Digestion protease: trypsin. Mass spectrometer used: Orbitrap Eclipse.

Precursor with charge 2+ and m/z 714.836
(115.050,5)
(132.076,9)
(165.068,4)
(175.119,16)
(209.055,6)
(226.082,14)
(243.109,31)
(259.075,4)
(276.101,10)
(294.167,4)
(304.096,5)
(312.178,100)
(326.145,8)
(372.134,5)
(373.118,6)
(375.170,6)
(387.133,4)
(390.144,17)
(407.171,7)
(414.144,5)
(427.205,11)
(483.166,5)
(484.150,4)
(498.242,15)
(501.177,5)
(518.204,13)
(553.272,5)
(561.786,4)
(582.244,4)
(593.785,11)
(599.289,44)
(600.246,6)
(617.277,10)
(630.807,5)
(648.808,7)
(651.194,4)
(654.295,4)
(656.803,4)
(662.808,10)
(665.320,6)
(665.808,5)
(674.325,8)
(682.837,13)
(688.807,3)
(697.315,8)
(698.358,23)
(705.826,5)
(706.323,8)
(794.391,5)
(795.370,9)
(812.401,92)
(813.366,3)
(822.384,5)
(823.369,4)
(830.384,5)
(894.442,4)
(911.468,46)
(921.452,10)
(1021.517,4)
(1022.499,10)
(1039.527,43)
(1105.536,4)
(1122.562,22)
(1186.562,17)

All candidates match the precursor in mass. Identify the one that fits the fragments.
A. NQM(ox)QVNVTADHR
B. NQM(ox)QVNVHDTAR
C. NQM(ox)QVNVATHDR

Chosen: A (NQM(ox)QVNVTADHR).

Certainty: 0.99
Peak assignments: y1 (175.12), y2 (312.18), y3 (427.21), y4 (498.24), y5 (599.29), y6 (698.36), y7 (812.40), y8 (911.47), y9 (1039.53), y10 (1186.56), y10++ (593.79), b2 (243.11), b3 (390.14), b4 (518.20), b5 (617.28), b7 (830.38), y2-H2O (294.17), y7-H2O (794.39), y7-NH3 (795.37), y8-NH3 (894.44), y9-H2O (1021.52), y9-NH3 (1022.50), y10-CH4SO (1122.56), y10-CH4SO++ (561.79), y11-H2O++ (648.81), b2-NH3 (226.08), b3-CH4SO (326.15), b3-H2O (372.13), b3-NH3 (373.12), b4-NH3 (501.18), b5-CH4SO (553.27), b5-NH3 (600.25), prec-CH4SO++ (682.84), prec-H2O++ (705.83), prec-NH3++ (706.32), internal QM(ox) (276.10), internal M(ox)QV (375.17)